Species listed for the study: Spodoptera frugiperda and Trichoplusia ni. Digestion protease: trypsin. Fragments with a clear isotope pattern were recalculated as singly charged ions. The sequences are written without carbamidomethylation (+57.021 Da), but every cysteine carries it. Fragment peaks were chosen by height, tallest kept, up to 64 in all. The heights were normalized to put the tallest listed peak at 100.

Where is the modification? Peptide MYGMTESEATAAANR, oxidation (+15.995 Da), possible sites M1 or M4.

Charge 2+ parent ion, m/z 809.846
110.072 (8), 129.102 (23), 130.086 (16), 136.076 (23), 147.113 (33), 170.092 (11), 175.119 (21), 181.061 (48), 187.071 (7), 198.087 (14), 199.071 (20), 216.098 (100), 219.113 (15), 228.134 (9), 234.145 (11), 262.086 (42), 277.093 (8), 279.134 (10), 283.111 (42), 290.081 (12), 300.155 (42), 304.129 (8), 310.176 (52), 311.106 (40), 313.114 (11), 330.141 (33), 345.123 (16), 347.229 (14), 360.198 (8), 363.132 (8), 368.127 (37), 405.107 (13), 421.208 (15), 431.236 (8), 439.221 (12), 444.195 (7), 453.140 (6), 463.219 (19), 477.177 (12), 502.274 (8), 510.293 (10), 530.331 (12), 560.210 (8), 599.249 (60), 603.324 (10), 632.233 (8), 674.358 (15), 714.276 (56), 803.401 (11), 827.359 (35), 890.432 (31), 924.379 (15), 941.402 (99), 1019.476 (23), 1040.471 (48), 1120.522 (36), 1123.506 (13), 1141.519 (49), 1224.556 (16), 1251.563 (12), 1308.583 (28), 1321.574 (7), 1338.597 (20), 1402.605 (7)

M1 accounts for b2 at 311.106, b3 at 368.127 and y13 at 1308.583, which M4 cannot do. The modified site is M1, giving M[Oxidation]YGMTESEATAAANR.

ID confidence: very high
Peaks accounted for: 136.076 [Imm-Y] | 175.119 [y1] | 283.111 [a2] | 304.129 [b3-64] | 311.106 [b2] | 360.198 [y3] | 368.127 [b3] | 431.236 [y4] | 502.274 [y5] | 603.324 [y6] | 674.358 [y7] | 803.401 [y8] | 890.432 [y9] | 1019.476 [y10] | 1120.522 [y11] | 1251.563 [y12] | 1308.583 [y13]